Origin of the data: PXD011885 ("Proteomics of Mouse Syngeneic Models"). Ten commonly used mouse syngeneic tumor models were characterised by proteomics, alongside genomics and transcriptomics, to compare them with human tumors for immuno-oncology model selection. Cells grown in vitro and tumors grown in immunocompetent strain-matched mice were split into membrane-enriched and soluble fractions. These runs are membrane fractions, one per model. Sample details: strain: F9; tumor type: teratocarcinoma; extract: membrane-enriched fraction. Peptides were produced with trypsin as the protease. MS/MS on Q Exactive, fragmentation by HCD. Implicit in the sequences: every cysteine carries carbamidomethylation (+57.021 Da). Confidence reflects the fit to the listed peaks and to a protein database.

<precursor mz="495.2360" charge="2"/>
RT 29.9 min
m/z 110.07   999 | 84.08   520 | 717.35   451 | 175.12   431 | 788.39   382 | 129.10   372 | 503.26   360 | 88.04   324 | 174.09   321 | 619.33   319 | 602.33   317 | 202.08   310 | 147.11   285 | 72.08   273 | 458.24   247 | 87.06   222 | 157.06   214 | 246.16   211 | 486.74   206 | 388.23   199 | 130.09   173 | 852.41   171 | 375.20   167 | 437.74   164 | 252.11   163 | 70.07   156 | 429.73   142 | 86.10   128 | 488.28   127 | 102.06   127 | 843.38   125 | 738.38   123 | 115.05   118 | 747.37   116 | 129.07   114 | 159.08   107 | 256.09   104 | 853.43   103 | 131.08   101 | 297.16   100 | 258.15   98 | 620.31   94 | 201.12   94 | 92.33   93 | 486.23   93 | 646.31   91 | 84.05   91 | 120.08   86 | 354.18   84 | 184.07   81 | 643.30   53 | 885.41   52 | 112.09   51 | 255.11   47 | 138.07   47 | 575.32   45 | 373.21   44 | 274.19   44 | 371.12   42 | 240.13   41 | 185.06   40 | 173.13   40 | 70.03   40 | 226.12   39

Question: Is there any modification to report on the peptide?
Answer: No modifications to list.

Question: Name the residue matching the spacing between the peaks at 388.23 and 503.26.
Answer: Gap: 115.03 | Match: aspartate (D) | Residue mass: 115.03

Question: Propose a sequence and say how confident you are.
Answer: NSADVDNVR 99%

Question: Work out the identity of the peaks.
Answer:
| m/z | ion |
|---|---|
| 175.12 | y1 +R |
| 274.19 | y2 +V |
| 388.23 | y3 +N |
| 503.26 | y4 +D |
| 602.33 | y5 +V |
| 717.35 | y6 +D |
| 788.39 | y7 +A |
| 202.08 | b2 +NS |
| 184.07 | b2-H2O |
| 185.06 | b2-NH3 |
| 255.11 | b3-H2O |
| 256.09 | b3-NH3 |
| 371.12 | b4-NH3 |
| 87.06 | a1 |
| 174.09 | a2 |
| 486.23 | prec-H2O^2+ |
| 72.08 | V immonium |
| 88.04 | D immonium |
| 112.09 | R-NH3 immonium |

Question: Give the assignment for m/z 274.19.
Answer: At m/z 274.19: y2, corresponding to the last 2 residues (VR), charge 1+.